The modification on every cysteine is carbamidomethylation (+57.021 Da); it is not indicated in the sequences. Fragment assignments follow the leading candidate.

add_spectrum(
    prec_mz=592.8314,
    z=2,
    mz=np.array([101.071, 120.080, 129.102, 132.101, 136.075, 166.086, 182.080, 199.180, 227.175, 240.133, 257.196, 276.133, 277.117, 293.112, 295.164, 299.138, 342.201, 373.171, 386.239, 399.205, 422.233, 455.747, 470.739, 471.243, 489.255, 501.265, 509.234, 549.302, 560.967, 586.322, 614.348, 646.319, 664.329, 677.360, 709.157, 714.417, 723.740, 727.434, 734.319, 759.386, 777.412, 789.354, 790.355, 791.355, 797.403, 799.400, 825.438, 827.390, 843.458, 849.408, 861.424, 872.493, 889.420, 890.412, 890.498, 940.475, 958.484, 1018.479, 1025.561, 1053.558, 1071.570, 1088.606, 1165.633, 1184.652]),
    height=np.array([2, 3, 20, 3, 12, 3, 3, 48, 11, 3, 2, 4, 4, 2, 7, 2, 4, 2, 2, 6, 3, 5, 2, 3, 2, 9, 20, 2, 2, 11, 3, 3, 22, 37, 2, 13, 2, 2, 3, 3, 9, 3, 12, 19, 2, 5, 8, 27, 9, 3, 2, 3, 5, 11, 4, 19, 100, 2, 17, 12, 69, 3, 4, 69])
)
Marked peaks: [(132.101, "y1 +L"), (295.164, "y2 +Y"), (586.322, "y4 +KY"), (714.417, "y5 +K"), (843.458, "y6 +E"), (422.233, "y6 2+"), (958.484, "y7 +D"), (1071.570, "y8 +I"), (227.175, "b2 +II"), (342.201, "b3 +D"), (471.243, "b4 +E"), (727.434, "b6 +KK"), (890.498, "b7 +Y"), (1053.558, "b8 +Y"), (940.475, "y7-H2O"), (470.739, "y7-H2O 2+"), (872.493, "b7-H2O"), (199.180, "a2"), (1025.561, "a8"), (1184.652, "precursor"), (257.196, "int KK"), (373.171, "int DEK"), (386.239, "int EKK"), (501.265, "int DEKK"), (549.302, "int EKKY"), (136.075, "imm Y")]
Candidates:
#1 IIDEKKYYL, probability 99%
PTMs: none; Formula: C57H89N11O16; Calculated mass: 1183.6489 Da; Precursor error: -0.5 ppm; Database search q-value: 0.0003; Measured neutral mass: 1183.648 Da

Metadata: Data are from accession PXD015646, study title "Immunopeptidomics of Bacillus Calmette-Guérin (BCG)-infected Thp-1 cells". The study looks for mycobacterial peptides presented by HLA molecules on THP-1 macrophages infected with BCG, to find new tuberculosis vaccine antigens. HLA class I (W6/32) peptides were eluted from infected cells under several conditions (live or heat-killed BCG, with or without IFN-gamma plus anti-IL10, harvested at 1 or 7 days). Each sample was split into two HPLC fraction pools. The sample: organism: Homo sapiens infected with Mycobacterium bovis BCG; strain: THP-1; material: macrophage-like cells (PMA-differentiated); treatment: infection with BCG-GFP; extract: HLA class I-bound peptides (W6/32 immunoprecipitation); fraction: pooled odd HPLC fractions. Digestion protocol: none (no protease). Instrument for these spectra: Orbitrap Fusion Lumos.